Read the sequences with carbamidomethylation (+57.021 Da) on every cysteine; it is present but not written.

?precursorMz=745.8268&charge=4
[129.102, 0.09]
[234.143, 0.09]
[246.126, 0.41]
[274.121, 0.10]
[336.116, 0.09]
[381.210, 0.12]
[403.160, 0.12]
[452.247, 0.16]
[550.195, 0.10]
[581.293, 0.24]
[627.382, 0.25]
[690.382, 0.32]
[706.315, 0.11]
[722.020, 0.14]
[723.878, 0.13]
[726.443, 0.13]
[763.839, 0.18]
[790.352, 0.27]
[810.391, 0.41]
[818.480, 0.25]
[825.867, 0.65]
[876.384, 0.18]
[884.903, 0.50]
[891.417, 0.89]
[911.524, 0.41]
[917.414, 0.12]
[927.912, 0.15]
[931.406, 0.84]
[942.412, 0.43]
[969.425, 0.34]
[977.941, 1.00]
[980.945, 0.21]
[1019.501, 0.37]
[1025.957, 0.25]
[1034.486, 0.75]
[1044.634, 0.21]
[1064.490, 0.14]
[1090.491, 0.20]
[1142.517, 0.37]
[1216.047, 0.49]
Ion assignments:
| m/z | ion |
|---|---|
| 234.143 | y2+ +SK |
| 381.210 | y3+ +F |
| 452.247 | y4+ +A |
| 581.293 | y5+ +E |
| 891.417 | y7+ +FY |
| 1019.501 | y8+ +K |
| 706.315 | y11++ +DYN |
| 763.839 | y12++ +D |
| 884.903 | y14++ +NK |
| 942.412 | y15++ +D |
| 977.941 | y16++ +A |
| 1034.486 | y17++ +I |
| 1142.517 | y19++ +SE |
| 1216.047 | y20++ +F |
| 274.121 | b2+ +CL |
| 403.160 | b3+ +E |
| 550.195 | b4+ +M(ox) |
| 129.102 | y1-H2O+ |
| 876.384 | y14-NH3++ |
| 969.425 | y16-NH3++ |
| 1025.957 | y17-NH3++ |
| 1090.491 | y18-NH3++ |
| 246.126 | a2+ |
Leading candidate: CLEM(ox)FSEIADNKDDYNKFYEAFSK
Assignment confidence: firm, 99%
PTMs: oxidation on M4; Molecular formula: C132H190N30O45S2; Mass error: -5.4 ppm; Intensity explained: 61%; Bonds covered: 16 of 23; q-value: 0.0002; Source protein: Histidine kinase/HSP90-like ATPase domain-containing protein (PPAR00522_LOCUS4329, A0A7S0YC02); Residues: 389-412; Neutral mass: 2979.278 Da; Order not shown by the fragments: C1-L2, S6-E7, N11-K12, D14-N16, F18-Y19, S23-K24

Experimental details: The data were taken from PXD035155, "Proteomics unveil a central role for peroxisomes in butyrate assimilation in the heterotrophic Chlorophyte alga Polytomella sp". Taxon: Polytomella sp. SAG 198.80. The sample: strain: SAG 198.80; material: cells; medium: HAP medium with acetate (1 gC/L); time: exponential growth phase. Cleavage enzyme: trypsin. What were the spectra measured on? Q Exactive HF.